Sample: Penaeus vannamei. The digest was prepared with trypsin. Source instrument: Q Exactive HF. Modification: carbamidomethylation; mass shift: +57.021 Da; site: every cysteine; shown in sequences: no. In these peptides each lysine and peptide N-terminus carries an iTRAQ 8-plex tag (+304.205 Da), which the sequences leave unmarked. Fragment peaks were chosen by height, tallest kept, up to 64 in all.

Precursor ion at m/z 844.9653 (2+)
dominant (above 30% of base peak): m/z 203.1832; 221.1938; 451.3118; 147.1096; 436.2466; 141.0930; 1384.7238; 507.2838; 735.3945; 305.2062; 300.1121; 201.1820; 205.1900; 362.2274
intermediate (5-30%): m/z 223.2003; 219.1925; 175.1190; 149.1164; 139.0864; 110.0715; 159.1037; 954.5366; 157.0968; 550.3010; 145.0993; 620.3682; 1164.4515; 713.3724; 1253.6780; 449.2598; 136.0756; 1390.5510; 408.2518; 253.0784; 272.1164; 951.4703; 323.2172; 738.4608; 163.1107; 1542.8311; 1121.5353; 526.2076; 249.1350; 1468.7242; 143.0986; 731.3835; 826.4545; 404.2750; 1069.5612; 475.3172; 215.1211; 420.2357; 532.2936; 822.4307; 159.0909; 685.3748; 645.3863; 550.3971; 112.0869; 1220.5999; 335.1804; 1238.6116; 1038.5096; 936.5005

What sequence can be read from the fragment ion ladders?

The precursor ion (m/z 844.9653, charge 2+) has a neutral mass of 1687.916 Da.

We read the y series from the C-terminus, starting from water plus a proton (19.018):
y1 451.3118: +432.2940 = K(+304.21)
y 738.4608: +287.1490 = tentatively M + R, order unknown
y 954.5366: +216.0758 = tentatively D + T, or E + S, order unknown
y 1069.5612: +115.0246 = D
y 1253.6780: +184.1168 = tentatively A + L/I, order unknown
Spacing between the final y ion and MH+: 435.25 = M with the terminal +304.21

Start at 1.007 (a proton) and follow the b series from the N-terminus:
b1 436.2466: +435.2393 = M with the terminal +304.21
b2 507.2838: +71.0372 = A
b3 620.3682: +113.0844 = L/I
b4 735.3945: +115.0263 = D
b5 822.4307: +87.0362 = S
b6 951.4703: +129.0396 = E
b7 1038.5096: +87.0393 = S
b9 1238.6116: +200.1020 = tentatively L/I + S, or T + V, order unknown
MH+ minus water minus the last b ion: 432.30 = K(+304.21)

Reading, N- to C-terminus: MALDSES{200.1020}K (unresolved stretches are given as masses). Read L as L or I.

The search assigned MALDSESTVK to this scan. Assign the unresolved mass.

TV accounts for the 200.1020 gap (calc. 200.116).
Whole peptide: calculated 1687.928 Da, measured 1687.916.

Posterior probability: 0.99
Peak annotations: 451.31 y1, 738.46 y4, 954.54 y6, 1069.56 y7, 1253.68 y9, 436.25 b1, 507.28 b2, 620.37 b3, 735.39 b4, 822.43 b5, 951.47 b6, 1038.51 b7, 1238.61 b9, 1121.54 b8-H2O, 1220.60 b9-H2O, 408.25 a1